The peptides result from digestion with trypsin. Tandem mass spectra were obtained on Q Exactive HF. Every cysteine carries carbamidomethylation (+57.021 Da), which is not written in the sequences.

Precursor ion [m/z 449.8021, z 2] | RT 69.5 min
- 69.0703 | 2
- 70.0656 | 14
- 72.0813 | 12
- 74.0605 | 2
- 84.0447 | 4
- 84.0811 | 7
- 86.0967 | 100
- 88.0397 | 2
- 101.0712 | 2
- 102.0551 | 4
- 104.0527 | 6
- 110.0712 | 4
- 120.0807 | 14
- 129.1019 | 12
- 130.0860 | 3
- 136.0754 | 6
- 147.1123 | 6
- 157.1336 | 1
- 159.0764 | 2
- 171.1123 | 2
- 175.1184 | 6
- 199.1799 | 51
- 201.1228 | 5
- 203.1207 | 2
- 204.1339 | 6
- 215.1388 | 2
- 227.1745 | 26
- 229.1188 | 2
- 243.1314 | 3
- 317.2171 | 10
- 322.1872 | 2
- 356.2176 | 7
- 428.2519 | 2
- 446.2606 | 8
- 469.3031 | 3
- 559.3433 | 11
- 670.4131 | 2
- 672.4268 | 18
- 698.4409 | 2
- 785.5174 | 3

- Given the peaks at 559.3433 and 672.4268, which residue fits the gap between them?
  The residue mass of leucine or isoleucine (L/I) is 113.0841, which matches the gap of 113.0835.

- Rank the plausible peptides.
  1) ILIIELGK [99%]

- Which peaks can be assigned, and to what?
  * 147.1123 = y(1)
* 204.1339 = y(2)
* 317.2171 = y(3)
* 446.2606 = y(4)
* 559.3433 = y(5)
* 672.4268 = y(6)
* 785.5174 = y(7)
* 227.1745 = b(2)
* 129.1019 = y(1)-H2O
* 130.0860 = y(1)-NH3
* 428.2519 = y(4)-H2O
* 199.1799 = a(2)
* 171.1123 = LG internal
* 215.1388 = IE-CO internal
* 243.1314 = IE internal
* 356.2176 = IIE internal
* 469.3031 = LIIE internal
* 84.0447 = immonium E-H2O
* 84.0811 = immonium K-NH3
* 86.0967 = immonium L/I
* 102.0551 = immonium E

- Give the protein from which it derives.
  CRAL-TRIO domain-containing protein (100120907, A0A7M7GDK3), residues 190 to 197.

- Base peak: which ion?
  The peak at m/z 86.0967 belongs to immonium L/I, i.e. the immonium ion of leucine or isoleucine.

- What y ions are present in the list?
  y1, y2, y3, y4, y5, y6 and y7.